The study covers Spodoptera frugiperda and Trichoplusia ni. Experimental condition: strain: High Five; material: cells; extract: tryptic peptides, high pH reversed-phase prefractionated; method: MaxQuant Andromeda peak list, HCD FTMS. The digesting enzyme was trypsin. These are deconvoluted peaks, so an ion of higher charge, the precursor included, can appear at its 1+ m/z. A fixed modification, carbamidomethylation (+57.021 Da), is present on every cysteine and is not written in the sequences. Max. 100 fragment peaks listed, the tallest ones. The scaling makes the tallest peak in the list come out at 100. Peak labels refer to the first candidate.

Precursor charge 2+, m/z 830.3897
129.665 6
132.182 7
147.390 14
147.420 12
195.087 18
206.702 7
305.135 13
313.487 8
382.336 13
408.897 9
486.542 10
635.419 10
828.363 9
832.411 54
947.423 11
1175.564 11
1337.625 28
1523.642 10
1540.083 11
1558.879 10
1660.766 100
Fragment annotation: 195.087 = b2, 305.135 = b3-H2O, 828.363 = b7, 832.411 = y7, 1337.625 = y11
Peptide call: HGQYNIDGLKDEDR (60%)
Observed mass: 1658.765 Da